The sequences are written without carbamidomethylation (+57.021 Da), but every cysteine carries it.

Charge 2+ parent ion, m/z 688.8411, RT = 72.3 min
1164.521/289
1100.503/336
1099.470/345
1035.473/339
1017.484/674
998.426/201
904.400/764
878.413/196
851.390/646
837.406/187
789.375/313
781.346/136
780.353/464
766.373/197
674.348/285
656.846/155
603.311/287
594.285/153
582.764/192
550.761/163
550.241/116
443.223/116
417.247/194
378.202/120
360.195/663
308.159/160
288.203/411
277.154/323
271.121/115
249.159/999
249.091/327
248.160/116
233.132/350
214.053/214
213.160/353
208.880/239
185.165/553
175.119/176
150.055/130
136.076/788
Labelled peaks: 175.119 = y(1), 185.165 = a(2), 213.160 = b(2), 288.203 = y(2), 360.195 = b(3), 417.247 = y(3), 550.761 = y(10)-CH4SO++, 582.764 = y(10)++, 603.311 = y(5), 656.846 = precursor-CH4SO++, 674.348 = y(6), 789.375 = y(7), 904.400 = y(8), 1017.484 = y(9), 1164.521 = y(10)
Best hit: LVM(ox)IDDAGEEIR (0.99)
Elemental formula: C57H97N15O22S
Monoisotopic mass: 1375.6653 Da
Mass error: +1.7 ppm
Explained intensity: 43%
Order not shown by the fragments: L1-V2, G8-E9

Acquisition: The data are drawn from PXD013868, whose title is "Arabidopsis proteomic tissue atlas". Organism: Arabidopsis thaliana. Experimental condition: strain: Columbia-0; genotype: wild type. Proteolytic enzyme: trypsin. The instrument in this experiment was Q Exactive HF; ions were fragmented by HCD.